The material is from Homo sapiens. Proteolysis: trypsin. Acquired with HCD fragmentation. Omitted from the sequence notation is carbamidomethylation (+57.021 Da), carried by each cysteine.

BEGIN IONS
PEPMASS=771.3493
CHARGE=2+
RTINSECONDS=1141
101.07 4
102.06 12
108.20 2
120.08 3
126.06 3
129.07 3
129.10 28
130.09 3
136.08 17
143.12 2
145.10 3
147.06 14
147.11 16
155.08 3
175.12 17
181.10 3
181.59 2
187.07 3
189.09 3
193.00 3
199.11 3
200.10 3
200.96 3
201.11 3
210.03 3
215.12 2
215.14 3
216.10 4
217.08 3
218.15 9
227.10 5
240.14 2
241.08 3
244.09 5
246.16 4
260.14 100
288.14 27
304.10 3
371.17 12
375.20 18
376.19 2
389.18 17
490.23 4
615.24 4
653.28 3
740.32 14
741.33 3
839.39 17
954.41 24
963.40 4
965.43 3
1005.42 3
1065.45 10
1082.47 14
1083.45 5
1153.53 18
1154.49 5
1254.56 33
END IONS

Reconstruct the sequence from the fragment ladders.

The precursor ion (m/z 771.3493, charge 2+) has a neutral mass of 1540.684 Da.

y ladder, starting at 19.018 for water plus a proton, read from the C-terminus:
y1 175.12: +156.10 = R
y2 246.16: +71.04 = A
y3 375.20: +129.04 = E
y4 490.23: +115.03 = D
y5 653.28: +163.05 = Y
y6 740.32: +87.04 = S
y7 839.39: +99.07 = V
y8 954.41: +115.02 = D
y9 1082.47: +128.06 = Q
y11 1254.56: +172.09 = a mass that would fit A + T
Step from the final y ion to the whole peptide (MH+): 287.13 = a mass that would fit M + R, or T + W

The b ions, taken from the N-terminus, build up from a proton (1.007):
b2 288.14: +287.13 = a mass that would fit M + R, or T + W
b3 389.18: +101.04 = T

From b 389.18, y 1082.47 and the neutral mass: 71.05 = A

What the steps support is [gap 287.13]TAQDVSYDEAR; they leave the rest open.

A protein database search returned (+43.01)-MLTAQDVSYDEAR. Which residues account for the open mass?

287.13 = (+43.01)-ML (calculated 287.130)
The peptide's calculated mass is 1540.683 Da.

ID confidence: 99%
Annotation: {"immonium Q": 101.07, "immonium E": 102.06, "immonium Y": 136.08, "a1": 147.06, "y1": 175.12, "internal AQ": 200.10, "internal LT": 215.14, "internal QD-CO": 216.10, "internal QD": 244.09, "y2": 246.16, "a2": 260.14, "b2": 288.14, "b3-H2O": 371.17, "y3": 375.20, "b3": 389.18, "y4": 490.23, "y5": 653.28, "y6": 740.32, "y7": 839.39, "y8": 954.41, "y9-NH3": 1065.45, "y9": 1082.47, "y11": 1254.56}